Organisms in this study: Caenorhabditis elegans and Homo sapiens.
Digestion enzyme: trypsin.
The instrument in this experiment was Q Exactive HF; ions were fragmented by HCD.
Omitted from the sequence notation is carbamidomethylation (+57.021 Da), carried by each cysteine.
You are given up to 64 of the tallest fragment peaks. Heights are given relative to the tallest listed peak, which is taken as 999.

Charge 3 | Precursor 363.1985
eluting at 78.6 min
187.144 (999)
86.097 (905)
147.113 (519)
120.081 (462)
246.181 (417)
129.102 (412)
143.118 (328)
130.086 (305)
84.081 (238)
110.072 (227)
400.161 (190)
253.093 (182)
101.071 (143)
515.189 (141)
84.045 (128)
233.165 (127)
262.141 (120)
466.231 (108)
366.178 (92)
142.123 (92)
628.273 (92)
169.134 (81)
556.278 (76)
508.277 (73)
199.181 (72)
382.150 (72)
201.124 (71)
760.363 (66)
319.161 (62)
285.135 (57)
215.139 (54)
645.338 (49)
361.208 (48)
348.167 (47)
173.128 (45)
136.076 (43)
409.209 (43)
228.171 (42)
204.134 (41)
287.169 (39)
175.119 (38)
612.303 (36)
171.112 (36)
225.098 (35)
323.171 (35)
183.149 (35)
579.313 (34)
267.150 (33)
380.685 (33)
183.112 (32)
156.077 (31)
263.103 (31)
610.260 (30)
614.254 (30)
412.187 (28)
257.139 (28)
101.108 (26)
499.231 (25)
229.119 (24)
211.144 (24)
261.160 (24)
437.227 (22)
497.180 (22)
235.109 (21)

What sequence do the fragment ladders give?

The 3+ precursor at m/z 363.1985 corresponds to a neutral mass of 1086.574 Da.

From a start of water plus a proton (19.018), the y ions read from the C-terminal end:
y1 147.113: +128.095 = K
y2 246.181: +99.068 = V
y3 361.208: +115.027 = D
y4 508.277: +147.069 = F
y5 645.338: +137.061 = H
y6 760.363: +115.025 = D
Intact peptide (MH+) less the final y ion: 327.22 = an unassigned stretch

These singly charged ions give only part of the sequence: <327.22>DHFDVK.

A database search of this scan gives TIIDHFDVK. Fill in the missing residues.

327.22: TII, 327.216 by calculation
The whole peptide comes to 1086.571 Da, against 1086.574 measured.

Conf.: 99%
Fragment matches:
mz,ion
84.081,immonium K-17
86.097,immonium L/I
101.108,immonium K
110.072,immonium H
120.081,immonium F
129.102,y1-18
130.086,y1-17
147.113,y1
187.144,a2
201.124,internal-ID-28
215.139,b2
225.098,internal-DH-28
228.171,y2-18
229.119,internal-ID
235.109,internal-FD-28
246.181,y2
253.093,internal-DH
257.139,internal-HF-28
263.103,internal-FD
285.135,internal-HF
323.171,y5^2
361.208,y3
366.178,internal-IDH
380.685,y6^2
400.161,internal-DHF
437.227,y7^2
499.231,internal-HFDV
508.277,y4
515.189,internal-DHFD
645.338,y5
760.363,y6